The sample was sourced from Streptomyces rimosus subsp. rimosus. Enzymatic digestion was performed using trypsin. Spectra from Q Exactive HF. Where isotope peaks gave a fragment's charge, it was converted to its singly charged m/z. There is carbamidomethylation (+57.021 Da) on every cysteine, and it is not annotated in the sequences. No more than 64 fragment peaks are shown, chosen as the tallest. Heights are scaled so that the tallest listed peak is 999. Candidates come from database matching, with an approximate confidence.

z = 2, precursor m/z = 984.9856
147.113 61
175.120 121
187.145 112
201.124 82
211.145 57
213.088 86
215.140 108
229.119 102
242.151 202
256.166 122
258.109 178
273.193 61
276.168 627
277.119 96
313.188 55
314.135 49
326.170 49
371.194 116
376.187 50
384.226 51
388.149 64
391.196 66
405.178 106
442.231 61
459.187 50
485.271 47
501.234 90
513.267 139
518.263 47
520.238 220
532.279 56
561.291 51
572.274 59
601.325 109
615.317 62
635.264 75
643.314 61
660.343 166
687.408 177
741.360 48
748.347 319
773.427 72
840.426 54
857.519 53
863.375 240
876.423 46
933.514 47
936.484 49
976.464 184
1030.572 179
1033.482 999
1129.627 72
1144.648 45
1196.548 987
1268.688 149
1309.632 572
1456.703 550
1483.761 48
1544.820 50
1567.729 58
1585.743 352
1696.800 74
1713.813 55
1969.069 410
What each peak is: 175.120 (y1) | 276.168 (y2) | 391.196 (y3) | 520.238 (y4) | 635.264 (y5) | 748.347 (y6) | 863.375 (y7) | 976.464 (y8) | 1033.482 (y9) | 1196.548 (y10) | 1309.632 (y11) | 1456.703 (y12) | 1585.743 (y13) | 1713.813 (y14) | 256.166 (b3) | 384.226 (b4) | 513.267 (b5) | 660.343 (b6) | 773.427 (b7) | 936.484 (b8) | 1567.729 (y13-H2O) | 643.314 (b6-NH3) | 485.271 (a5) | 201.124 (internal LD-CO) | 229.119 (internal LD) | 242.151 (internal LQ) | 258.109 (internal QE) | 277.119 (internal EF) | 313.188 (internal ALQ) | 371.194 (internal LQE) | 405.178 (internal QEF) | 442.231 (internal ALQE) | 518.263 (internal LQEF)
Ranked matches:
* AALQEFLYGLDLDEDTR (99%)
PTMs: none
Monoisotopic mass: 1967.9476 Da
Intensity explained: 73%
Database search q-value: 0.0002
Protein: Histidine--tRNA ligase (hisS, A0ABY3ZAT1)
Organism: Streptomyces rimosus